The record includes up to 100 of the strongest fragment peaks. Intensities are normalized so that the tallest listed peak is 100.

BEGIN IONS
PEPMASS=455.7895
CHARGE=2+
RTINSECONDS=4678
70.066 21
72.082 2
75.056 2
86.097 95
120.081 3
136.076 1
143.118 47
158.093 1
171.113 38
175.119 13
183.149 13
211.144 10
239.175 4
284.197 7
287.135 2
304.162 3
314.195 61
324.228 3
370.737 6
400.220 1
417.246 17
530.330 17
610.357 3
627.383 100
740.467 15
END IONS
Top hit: GILPLIER
Assignment confidence: 99%
PTMs: none; Chemical formula: C42H75N11O11; Calculated monoisotopic mass: 909.5648 Da; Precursor mass error: -0.3 ppm; Intensity explained: 97%; Bond coverage: 6 of 7; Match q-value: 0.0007; Precursor neutral mass: 909.564 Da
Peak assignments:
175.119 y1
304.162 y2
417.246 y3
530.330 y4
627.383 y5
314.195 y5++
740.467 y6
370.737 y6++
171.113 b2
284.197 b3
158.093 y1-NH3
287.135 y2-NH3
400.220 y3-NH3
610.357 y5-NH3
143.118 a2
183.149 internal LP-CO
211.144 internal LP
324.228 internal ILP
70.066 imm. P
86.097 imm. L/I

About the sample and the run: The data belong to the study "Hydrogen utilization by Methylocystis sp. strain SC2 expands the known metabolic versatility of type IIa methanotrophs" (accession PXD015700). Organism of origin: Methylocystis hydrogenophila. Sample details: strain: SC2; material: cells. The proteins were cleaved with trypsin. Source instrument: Q Exactive.